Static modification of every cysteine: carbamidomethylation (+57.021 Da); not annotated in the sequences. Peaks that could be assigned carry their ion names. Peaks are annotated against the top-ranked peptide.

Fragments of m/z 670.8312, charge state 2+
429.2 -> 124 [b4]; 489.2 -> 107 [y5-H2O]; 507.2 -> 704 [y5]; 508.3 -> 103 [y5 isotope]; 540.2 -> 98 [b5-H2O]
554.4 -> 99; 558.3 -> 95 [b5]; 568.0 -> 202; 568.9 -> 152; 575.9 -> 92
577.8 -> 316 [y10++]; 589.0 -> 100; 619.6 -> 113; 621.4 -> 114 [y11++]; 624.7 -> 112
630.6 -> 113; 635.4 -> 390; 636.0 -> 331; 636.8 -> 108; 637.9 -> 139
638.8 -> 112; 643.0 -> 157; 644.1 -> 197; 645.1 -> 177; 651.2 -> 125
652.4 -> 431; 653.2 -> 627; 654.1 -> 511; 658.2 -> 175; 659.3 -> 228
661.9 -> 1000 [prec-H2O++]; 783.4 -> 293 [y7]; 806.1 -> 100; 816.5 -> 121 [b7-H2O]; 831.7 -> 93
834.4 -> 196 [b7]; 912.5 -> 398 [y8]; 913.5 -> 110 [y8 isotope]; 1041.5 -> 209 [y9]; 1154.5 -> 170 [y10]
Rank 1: VSLEELYN(deam)GTSK 90%
Mods: deamidation on N8
Calculated mass: 1339.6507 Da
Error: -2.1 ppm
Bond coverage: 6 of 11
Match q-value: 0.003
Order not fixed by the main ion series: L6-Y7, N8-K12

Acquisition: Enzymatic digestion was performed using trypsin. For these spectra the fragmentation method was CID. Fragments were measured at unit resolution, so match them within 0.5 m/z.